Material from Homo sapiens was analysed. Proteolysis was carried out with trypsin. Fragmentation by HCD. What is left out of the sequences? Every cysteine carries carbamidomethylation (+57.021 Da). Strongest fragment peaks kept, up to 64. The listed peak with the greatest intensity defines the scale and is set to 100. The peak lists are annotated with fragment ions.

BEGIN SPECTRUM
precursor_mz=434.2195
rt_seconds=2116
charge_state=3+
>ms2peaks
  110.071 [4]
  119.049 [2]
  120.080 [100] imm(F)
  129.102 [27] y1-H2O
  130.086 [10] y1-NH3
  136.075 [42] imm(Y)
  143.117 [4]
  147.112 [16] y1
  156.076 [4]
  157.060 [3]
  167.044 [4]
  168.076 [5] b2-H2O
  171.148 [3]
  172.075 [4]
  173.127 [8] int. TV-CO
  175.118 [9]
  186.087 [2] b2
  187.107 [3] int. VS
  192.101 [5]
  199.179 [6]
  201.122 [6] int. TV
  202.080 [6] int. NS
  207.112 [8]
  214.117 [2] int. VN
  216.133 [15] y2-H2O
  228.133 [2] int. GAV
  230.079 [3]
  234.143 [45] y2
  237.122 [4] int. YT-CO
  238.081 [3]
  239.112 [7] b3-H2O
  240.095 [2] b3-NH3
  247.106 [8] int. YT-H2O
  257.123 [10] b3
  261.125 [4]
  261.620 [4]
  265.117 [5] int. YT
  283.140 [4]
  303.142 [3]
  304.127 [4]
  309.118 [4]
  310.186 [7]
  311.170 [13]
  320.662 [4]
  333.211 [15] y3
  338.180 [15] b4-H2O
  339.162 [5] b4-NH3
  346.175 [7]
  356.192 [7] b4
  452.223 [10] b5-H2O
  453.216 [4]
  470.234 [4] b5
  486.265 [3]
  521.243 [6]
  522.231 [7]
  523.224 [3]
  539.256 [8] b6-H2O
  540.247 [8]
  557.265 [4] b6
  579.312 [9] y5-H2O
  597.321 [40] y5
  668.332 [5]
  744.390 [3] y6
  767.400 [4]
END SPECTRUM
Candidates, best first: {"QGAVNSFYTVSK": "confident, 99%"}
Modifications: none; Elemental formula: C58H89N15O19; Source protein: Myosin light chain kinase family member 4 (MYLK4, Q86YV6); Protein positions: 97-108; Order not fixed by the main ion series: Q1-G2, Y8-T9